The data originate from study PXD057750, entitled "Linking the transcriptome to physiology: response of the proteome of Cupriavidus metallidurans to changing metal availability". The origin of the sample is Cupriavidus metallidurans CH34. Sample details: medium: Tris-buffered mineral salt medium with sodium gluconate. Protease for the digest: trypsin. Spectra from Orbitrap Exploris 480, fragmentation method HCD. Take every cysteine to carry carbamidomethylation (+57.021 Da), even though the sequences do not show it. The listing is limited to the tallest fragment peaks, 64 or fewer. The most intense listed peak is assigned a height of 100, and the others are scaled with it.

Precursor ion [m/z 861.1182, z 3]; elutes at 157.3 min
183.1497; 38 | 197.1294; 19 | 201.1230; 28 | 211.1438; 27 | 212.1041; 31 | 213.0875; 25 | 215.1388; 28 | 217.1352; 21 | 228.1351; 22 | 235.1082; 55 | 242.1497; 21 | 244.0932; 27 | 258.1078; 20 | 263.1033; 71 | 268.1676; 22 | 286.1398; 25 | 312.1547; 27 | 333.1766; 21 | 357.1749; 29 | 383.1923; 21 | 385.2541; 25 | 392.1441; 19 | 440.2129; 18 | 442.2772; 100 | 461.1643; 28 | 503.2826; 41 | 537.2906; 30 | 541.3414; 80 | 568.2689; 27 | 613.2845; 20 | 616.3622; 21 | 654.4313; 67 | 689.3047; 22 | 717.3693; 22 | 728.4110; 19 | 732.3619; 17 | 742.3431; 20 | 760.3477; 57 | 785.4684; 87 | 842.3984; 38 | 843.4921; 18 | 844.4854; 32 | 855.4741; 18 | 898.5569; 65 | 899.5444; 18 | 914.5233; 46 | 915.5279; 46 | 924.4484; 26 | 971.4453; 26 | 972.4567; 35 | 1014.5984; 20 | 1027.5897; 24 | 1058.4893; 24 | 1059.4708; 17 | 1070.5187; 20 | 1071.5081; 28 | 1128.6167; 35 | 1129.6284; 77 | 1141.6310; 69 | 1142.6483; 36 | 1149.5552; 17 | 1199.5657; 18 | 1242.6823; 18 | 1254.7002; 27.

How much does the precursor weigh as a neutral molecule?
2580.333 Da, calculated as (m/z − 1.00728) × 3.

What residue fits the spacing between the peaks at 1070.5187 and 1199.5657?
The gap is 129.0470, which matches glutamate (E), residue mass 129.0426.

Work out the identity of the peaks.
385.2541 [y3 +PIR], 442.2772 [y4 +G], 541.3414 [y5 +V], 654.4313 [y6 +I], 785.4684 [y7 +M], 898.5569 [y8 +L], 1027.5897 [y9 +E], 1141.6310 [y10 +N], 1254.7002 [y11 +L], 383.1923 [b4], 613.2845 [b6 +TE], 760.3477 [b7 +F], 971.4453 [b9 +PN], 1070.5187 [b10 +V], 1199.5657 [b11 +E], 742.3431 [b7-H2O], 268.1676 [internal-GPI], 312.1547 [internal-PDV], 357.1749 [internal-VEQ], 440.2129 [internal-PNVE], 568.2689 [internal-PNVEQ]

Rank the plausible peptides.
1. APDVTEFPNVEQLNELMIVGPIR: 99%

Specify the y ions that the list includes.
y3, y4, y5, y6, y7, y8, y9, y10 and y11.

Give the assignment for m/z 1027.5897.
m/z 1027.5897 is assigned as y9, that is, the last 9 residues (ELMIVGPIR), charge 1+.

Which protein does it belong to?
GTP cyclohydrolase I (folE, Q1LG68), residues 100 to 122.

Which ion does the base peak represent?
The ion at m/z 442.2772 is y4, corresponding to the last 4 residues (GPIR), charge 1+.